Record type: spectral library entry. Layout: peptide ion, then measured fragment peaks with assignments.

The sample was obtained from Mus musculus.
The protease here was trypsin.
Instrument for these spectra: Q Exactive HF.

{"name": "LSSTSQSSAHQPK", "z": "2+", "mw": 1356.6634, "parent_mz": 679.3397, "mz": [147.112, 171.076, 173.129, 196.122, 201.123, 212.754, 212.767, 226.153, 244.165, 258.108, 266.125, 270.145, 354.213, 355.197, 371.192, 372.222, 401.059, 424.192, 436.230, 509.282, 511.225, 534.517, 579.282, 580.319, 597.317, 622.796, 667.349, 726.317, 754.382, 827.362, 865.415, 882.439, 914.393, 957.535, 969.474, 1001.429, 1070.521, 1114.517, 1157.553, 1244.578], "intensity": [17, 15, 33, 13, 31, 31, 36, 15, 100, 20, 32, 28, 13, 16, 13, 20, 18, 13, 15, 22, 33, 20, 20, 14, 13, 19, 19, 30, 83, 16, 24, 34, 17, 15, 62, 13, 36, 16, 31, 23], "ann": ["y1", "", "a2", "", "b2", "", "", "y2-H2O", "y2", "", "HQ internal", "b3-H2O", "y3-H2O", "y3-NH3", "b4-H2O", "y3", "", "SAHQ internal", "", "y4", "", "", "y11++", "y5", "", "y12++", "y6", "", "y7", "", "y8-NH3", "y8", "", "", "y9", "", "y10", "b11", "y11", "y12"]}
Match probability: 99%